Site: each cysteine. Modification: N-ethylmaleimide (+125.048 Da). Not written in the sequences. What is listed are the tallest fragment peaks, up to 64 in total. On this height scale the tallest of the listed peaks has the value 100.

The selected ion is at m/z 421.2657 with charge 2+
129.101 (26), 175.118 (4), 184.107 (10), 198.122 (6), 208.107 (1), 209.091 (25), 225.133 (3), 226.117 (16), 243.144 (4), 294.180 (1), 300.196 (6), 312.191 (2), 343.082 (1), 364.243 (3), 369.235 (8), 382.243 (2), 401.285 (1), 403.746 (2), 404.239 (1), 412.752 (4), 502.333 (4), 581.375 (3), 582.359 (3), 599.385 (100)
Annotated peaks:
175.118,y1
401.285,y3
502.333,y4
599.385,y5
300.196,y5(2+)
364.243,y6(2+)
243.144,b2
581.375,y5-18
582.359,y5-17
225.133,b2-18
226.117,b2-17
412.752,parent-17(2+)
294.180,internal-PTL-18
312.191,internal-PTL
Rank 1: NKPTLIR - 0.99
Chemical formula: C37H68N12O10
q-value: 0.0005

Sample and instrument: Species listed for the study: Yarrowia lipolytica and Rhodotorula toruloides. Experimental condition: strain: IFO0880; material: cells; method: label-free data-dependent acquisition, Orbitrap Fusion Lumos. Proteolysis: trypsin. MS/MS fragmentation: HCD.